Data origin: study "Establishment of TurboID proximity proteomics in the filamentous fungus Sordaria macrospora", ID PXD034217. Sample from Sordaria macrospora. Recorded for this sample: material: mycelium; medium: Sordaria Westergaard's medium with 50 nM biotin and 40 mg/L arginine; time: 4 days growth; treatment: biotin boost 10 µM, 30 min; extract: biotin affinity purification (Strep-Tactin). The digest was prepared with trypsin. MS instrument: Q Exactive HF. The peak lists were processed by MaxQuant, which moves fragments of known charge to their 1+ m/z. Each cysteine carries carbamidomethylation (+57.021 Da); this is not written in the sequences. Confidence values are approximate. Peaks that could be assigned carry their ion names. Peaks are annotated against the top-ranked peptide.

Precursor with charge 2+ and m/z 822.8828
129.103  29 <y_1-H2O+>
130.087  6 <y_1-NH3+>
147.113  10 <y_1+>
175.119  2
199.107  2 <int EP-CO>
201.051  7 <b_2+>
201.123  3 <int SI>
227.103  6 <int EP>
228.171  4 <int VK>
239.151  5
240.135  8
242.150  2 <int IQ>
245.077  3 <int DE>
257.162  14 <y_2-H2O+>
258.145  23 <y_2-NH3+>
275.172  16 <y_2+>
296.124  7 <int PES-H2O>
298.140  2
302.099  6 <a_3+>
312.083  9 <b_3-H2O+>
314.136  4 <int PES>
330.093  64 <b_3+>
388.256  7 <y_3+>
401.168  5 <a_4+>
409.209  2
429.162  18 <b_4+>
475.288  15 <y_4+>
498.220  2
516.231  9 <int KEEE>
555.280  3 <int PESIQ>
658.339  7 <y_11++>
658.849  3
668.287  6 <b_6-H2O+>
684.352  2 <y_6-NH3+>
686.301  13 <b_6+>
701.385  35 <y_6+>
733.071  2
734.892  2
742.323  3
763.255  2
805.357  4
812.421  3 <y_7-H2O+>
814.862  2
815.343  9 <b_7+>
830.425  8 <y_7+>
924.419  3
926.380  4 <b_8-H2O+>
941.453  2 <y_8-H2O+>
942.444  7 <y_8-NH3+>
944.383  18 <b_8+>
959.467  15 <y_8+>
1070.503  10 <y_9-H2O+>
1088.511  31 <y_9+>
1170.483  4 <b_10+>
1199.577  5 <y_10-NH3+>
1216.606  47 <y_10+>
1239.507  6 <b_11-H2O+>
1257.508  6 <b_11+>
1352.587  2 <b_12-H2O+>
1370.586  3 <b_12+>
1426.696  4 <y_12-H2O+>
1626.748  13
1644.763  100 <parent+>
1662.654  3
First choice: [Formyl]-GDEVKEEEPESIQK
P(correct): 0.85
Competing matches: none in contention
Modifications: formylation on the N-terminus; Elemental formula: C68H109N17O30; Calculated monoisotopic mass: 1643.7526 Da; Precursor error: -1.0 ppm; Cleavages seen: 11 of 13; Protein's organism: Sordaria macrospora; Neutral mass: 1643.751 Da